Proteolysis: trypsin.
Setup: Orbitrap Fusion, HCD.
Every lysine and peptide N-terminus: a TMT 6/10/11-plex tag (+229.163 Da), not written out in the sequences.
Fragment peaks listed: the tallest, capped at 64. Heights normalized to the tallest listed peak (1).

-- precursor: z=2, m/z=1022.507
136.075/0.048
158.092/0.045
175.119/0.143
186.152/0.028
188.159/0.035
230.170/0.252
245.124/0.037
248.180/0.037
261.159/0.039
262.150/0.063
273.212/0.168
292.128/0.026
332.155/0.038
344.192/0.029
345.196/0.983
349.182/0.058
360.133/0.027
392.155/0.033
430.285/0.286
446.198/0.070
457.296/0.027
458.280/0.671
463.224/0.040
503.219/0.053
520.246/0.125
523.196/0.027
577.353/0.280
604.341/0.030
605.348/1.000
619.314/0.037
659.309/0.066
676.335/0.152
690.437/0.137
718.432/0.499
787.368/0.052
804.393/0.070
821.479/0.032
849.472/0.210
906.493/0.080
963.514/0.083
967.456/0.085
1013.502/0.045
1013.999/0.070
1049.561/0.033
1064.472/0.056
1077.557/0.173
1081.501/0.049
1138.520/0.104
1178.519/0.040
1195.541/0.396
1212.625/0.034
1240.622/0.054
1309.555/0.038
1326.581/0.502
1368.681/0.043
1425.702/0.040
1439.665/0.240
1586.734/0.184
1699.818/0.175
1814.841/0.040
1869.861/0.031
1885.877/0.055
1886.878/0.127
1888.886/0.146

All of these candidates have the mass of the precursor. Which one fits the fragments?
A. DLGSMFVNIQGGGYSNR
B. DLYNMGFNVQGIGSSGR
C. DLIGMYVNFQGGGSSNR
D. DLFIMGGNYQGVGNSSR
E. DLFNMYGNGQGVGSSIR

DLFIMGGNYQGVGNSSR, listed as D. The b and y ion matches total 5 for A, 6 for B, 7 for C, 27 for D and 8 for E.

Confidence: very high
Explained peaks: [(175.119, "y1"), (262.150, "y2"), (349.182, "y3"), (463.224, "y4"), (520.246, "y5"), (619.314, "y6"), (676.335, "y7"), (804.393, "y8"), (967.456, "y9"), (1081.501, "y10"), (1138.520, "y11"), (1195.541, "y12"), (1326.581, "y13"), (1439.665, "y14"), (1586.734, "y15"), (1699.818, "y16"), (345.196, "b1"), (458.280, "b2"), (605.348, "b3"), (718.432, "b4"), (849.472, "b5"), (906.493, "b6"), (963.514, "b7"), (1077.557, "b8"), (1240.622, "b9"), (1368.681, "b10"), (1425.702, "b11"), (158.092, "y1-NH3"), (245.124, "y2-NH3"), (332.155, "y3-NH3"), (446.198, "y4-NH3"), (503.219, "y5-NH3"), (659.309, "y7-NH3"), (787.368, "y8-NH3"), (1064.472, "y10-NH3"), (1178.519, "y12-NH3"), (1309.555, "y13-NH3"), (430.285, "a2"), (577.353, "a3"), (690.437, "a4"), (821.479, "a5"), (1049.561, "a8"), (1212.625, "a9"), (1013.502, "p-H2O++"), (1013.999, "p-NH3++"), (261.159, "internal LF"), (292.128, "internal YQ"), (360.133, "internal MGGN"), (392.155, "internal GGNY"), (136.075, "Y immonium"), (230.170, "intact tag")]